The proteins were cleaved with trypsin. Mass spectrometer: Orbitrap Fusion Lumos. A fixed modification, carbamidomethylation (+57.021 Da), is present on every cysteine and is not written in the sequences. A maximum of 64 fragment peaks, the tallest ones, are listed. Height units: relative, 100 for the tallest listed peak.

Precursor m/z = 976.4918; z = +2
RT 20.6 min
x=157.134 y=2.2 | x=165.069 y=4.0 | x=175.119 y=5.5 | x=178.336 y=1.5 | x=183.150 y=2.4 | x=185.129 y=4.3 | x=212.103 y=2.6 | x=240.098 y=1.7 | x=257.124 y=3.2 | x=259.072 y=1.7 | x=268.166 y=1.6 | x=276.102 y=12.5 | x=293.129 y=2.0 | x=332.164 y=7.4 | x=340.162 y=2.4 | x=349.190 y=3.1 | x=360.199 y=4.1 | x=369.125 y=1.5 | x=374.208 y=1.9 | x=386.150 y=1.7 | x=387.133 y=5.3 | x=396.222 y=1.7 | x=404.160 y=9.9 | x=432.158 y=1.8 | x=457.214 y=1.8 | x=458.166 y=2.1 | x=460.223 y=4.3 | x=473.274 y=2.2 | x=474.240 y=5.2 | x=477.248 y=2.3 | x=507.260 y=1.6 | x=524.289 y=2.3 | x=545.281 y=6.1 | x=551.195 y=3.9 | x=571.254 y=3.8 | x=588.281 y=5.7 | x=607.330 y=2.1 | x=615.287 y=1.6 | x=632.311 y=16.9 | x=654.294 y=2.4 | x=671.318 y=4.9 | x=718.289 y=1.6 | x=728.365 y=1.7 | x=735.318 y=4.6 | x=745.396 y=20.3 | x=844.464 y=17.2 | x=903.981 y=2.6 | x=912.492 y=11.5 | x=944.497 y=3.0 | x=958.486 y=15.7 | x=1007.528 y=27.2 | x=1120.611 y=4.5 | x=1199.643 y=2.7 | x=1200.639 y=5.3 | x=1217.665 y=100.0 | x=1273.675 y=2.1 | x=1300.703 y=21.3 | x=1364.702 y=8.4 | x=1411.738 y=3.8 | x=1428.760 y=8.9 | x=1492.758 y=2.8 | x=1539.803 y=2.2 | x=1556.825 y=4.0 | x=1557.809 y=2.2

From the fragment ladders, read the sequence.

A neutral mass of 1950.969 Da follows from the precursor at m/z 976.4918 with charge 2+.

y fragments, read from the C-terminus, starting with one water and one proton (19.018):
y1 175.119: +156.101 = R
y3 360.199: +185.080 = tentatively A + N, or G + Q, order unknown
y4 474.240: +114.041 = N
y5 545.281: +71.041 = A
y6 632.311: +87.030 = S
y7 745.396: +113.085 = L/I
y8 844.464: +99.068 = V
y9 1007.528: +163.064 = Y
y10 1120.611: +113.083 = L/I
y11 1217.665: +97.054 = P
y12 1364.702: +147.037 = M(+15.99)
y13 1492.758: +128.056 = Q
From the final y ion to the whole peptide (MH+): 459.22 = a gap, not read here

b series | from N-terminus | start H+ (1.007):
b2 185.129: +184.122 = tentatively A + L/I, order unknown
b3 332.164: +147.035 = M(+15.99)
b4 460.223: +128.059 = Q
b5 588.281: +128.058 = Q
b6 735.318: +147.037 = M(+15.99)

What the steps support is [184.122 Da]M(ox)QQM(ox)PLYVLSAN[185.080 Da]R; they leave the rest open. Leu and Ile weigh the same, so both are written L.

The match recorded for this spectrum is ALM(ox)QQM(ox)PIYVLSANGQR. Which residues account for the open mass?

AL weighs 184.121, for the gap of 184.122.
GQ weighs 185.080, for the gap of 185.080.
The whole peptide comes to 1950.966 Da, against 1950.969 measured.

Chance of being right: 99%
Explained peaks: a2 (157.134), y1 (175.119), b2 (185.129), internal QQ (257.124), b3-CH4SO (268.166), internal M(ox)Q (276.102), b3 (332.164), y3 (360.199), internal PIY (374.208), b4-CH4SO (396.222), internal M(ox)QQ (404.160), y4-NH3 (457.214), b4 (460.223), internal PIYV (473.274), y4 (474.240), y5 (545.281), internal M(ox)QQM(ox) (551.195), b5-NH3 (571.254), b5 (588.281), y6-NH3 (615.287), y6 (632.311), b6-CH4SO (671.318), b6-NH3 (718.289), y7-NH3 (728.365), b6 (735.318), y7 (745.396), y8 (844.464), precursor-CH4SO++ (944.497), y9 (1007.528), y10 (1120.611), y11-NH3 (1200.639), y11 (1217.665), y12-CH4SO (1300.703), y12 (1364.702), y13-CH4SO (1428.760), y13 (1492.758), y14-CH4SO (1556.825)